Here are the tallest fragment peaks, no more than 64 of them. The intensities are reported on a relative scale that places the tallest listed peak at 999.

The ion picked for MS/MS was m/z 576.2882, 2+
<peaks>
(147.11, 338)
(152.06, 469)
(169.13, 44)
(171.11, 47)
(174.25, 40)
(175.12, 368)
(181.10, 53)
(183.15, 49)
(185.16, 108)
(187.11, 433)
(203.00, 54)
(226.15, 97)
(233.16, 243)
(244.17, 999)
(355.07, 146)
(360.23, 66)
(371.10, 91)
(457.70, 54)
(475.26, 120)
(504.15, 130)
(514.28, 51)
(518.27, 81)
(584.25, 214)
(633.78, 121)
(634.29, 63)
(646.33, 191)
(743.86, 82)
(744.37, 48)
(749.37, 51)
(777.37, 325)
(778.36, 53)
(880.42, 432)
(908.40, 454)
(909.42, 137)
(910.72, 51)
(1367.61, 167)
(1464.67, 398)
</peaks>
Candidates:
1. RVFDQMMPK: secure, 99%
Modified residues: none | Chemical formula: C50H82N14O13S2 | Calculated monoisotopic mass: 1150.5627 Da | Error: -0.8 ppm | Share of listed intensity explained: 43% | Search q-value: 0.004 | Stretches of unproven order: R1-D4
Annotation:
| m/z | ion |
|---|---|
| 147.11 | y1 |
| 226.15 | y2-H2O |
| 244.17 | y2 |
| 518.27 | b4 |
| 634.29 | y5 |
| 646.33 | b5 |
| 777.37 | b6 |
| 880.42 | a7 |
| 908.40 | b7 |

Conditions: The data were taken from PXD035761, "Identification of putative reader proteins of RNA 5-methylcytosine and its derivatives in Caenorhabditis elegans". Species sampled: Caenorhabditis elegans. Conditions of this sample: material: whole worm lysate, RNA bait pulldown; time: gravid adult; medium: NGM plates with E. coli HB101. The peptides come from proteins digested with trypsin. Source instrument: Q Exactive. Processing: isotope clusters collapsed and converted to charge 1; other peaks left as measured.